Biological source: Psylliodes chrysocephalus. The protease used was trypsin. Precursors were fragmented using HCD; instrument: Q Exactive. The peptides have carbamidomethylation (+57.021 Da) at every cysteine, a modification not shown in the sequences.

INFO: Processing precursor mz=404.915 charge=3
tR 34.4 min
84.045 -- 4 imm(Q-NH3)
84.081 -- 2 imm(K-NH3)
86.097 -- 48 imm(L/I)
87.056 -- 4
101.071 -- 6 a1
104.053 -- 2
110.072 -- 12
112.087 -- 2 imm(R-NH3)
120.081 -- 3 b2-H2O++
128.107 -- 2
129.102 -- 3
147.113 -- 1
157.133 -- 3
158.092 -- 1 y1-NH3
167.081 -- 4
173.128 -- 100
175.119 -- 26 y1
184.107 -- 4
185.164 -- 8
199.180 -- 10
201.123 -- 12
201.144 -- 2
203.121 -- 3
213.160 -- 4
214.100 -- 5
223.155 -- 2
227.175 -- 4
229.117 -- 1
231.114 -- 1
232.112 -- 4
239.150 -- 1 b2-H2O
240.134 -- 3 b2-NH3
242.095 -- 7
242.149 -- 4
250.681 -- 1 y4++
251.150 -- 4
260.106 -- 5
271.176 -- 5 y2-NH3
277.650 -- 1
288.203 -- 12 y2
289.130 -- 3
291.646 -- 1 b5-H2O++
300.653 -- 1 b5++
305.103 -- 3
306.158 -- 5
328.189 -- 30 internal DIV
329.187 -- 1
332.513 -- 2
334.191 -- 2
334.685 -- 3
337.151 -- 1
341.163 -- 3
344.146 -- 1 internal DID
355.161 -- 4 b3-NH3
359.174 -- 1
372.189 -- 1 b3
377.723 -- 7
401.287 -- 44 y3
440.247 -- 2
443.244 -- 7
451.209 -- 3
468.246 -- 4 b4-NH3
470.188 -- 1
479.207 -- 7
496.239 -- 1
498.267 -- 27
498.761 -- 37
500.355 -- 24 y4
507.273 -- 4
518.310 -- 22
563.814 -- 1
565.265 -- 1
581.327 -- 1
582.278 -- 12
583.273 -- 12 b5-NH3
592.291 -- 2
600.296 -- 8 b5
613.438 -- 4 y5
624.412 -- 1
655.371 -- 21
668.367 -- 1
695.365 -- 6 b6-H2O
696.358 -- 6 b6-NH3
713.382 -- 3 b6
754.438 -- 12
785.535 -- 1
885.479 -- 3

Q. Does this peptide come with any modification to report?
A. No, nothing to report.

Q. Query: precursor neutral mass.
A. (m/z − 1.00728) × 3 = 1211.723 Da.

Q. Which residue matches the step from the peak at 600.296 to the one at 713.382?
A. A residue mass of 113.084, that of leucine or isoleucine (L/I), matches the observed gap of 113.086.

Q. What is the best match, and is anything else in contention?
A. QKDIDIVIIR
Match probability: 99%
Competing matches: none in contention
Probable co-eluting peptide: SLQMVHIVMR, charge 3, m/z 405.22; its peaks: b2 at 201.123; y2 at 306.158; y4 at 518.310; y5 at 655.371; y6 at 754.438; y7 at 885.479